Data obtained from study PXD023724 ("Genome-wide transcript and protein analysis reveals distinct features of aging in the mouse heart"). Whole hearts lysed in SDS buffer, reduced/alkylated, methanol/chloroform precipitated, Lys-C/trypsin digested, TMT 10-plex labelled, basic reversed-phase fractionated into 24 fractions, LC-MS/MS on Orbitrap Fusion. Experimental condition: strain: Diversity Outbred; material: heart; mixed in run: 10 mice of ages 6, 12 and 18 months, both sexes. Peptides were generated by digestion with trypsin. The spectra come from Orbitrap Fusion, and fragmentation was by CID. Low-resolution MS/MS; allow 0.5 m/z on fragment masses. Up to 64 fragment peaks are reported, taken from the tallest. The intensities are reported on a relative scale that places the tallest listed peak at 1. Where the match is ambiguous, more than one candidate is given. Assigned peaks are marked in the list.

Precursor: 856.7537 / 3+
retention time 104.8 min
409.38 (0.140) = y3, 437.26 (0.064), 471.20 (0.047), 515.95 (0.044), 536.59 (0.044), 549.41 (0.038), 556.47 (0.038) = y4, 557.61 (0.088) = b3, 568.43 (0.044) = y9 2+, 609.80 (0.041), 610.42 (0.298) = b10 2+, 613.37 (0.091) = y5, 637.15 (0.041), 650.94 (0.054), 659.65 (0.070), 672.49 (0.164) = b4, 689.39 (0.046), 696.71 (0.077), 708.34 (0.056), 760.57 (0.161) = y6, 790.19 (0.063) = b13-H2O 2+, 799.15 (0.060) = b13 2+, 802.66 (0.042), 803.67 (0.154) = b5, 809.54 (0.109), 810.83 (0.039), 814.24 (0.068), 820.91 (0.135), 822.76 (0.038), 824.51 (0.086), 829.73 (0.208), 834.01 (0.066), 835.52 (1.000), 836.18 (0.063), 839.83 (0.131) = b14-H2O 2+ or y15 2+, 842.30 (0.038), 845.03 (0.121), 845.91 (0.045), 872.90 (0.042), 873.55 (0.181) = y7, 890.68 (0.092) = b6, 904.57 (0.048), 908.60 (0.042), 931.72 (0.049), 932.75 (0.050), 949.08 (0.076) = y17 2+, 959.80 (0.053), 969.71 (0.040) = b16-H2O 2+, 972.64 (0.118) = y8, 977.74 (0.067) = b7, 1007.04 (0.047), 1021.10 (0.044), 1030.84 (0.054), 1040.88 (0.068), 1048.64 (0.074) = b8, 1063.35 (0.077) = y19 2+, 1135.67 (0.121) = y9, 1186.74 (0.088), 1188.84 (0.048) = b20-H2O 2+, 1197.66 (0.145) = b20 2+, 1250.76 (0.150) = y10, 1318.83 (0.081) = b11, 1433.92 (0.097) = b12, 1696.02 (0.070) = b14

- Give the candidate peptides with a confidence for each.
  [+229.1629]-TIIDMSSANGVDYVIM[+15.9949]GM[+15.9949]PHR 0.99

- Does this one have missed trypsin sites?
  No missed sites.

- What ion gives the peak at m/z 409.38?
  Ion y3 is the peak at m/z 409.38: the last 3 residues (PHR), charge 1+.